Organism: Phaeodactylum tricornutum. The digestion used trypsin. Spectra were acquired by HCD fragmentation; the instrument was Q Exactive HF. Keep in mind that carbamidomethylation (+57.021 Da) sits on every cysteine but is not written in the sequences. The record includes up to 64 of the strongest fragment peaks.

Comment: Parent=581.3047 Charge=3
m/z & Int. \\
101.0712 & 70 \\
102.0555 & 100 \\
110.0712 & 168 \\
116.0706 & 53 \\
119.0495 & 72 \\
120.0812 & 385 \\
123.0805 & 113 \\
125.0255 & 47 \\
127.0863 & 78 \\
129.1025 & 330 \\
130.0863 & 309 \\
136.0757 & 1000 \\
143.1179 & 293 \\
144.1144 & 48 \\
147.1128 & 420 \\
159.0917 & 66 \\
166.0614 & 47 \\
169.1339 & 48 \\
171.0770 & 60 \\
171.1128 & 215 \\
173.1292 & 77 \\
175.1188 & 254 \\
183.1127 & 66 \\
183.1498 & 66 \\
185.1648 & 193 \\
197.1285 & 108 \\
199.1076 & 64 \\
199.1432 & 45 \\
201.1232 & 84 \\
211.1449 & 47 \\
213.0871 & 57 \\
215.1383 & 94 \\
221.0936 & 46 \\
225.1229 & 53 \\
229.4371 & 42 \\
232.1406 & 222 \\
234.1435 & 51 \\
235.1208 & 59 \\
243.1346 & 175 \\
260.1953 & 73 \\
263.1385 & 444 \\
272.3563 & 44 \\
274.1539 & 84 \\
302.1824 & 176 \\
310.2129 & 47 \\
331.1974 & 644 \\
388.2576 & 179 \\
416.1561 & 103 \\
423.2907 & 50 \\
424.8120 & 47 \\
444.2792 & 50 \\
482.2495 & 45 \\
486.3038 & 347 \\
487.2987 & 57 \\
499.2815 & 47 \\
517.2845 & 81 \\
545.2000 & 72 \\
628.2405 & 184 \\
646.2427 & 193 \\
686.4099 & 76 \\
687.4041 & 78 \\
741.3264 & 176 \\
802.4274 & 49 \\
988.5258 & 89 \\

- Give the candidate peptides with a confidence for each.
  DYHETIPTVLEIPSK
Chance of being right: 0.99

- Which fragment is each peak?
  - y1, 147.1128
- y2, 234.1435
- y3, 331.1974
- y4, 444.2792
- y6, 686.4099
- b3, 416.1561
- b4, 545.2000
- b5, 646.2427
- y1-H2O, 129.1025
- y1-NH3, 130.0863
- b5-H2O, 628.2405
- b6-H2O, 741.3264
- Imm-E, 102.0555
- Imm-H, 110.0712
- Imm-Y, 136.0757

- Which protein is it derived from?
  V-type proton ATPase subunit F (PHATRDRAFT_31133, B7GDY0), residues 78 to 92.

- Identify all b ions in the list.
  b3, b4 and b5.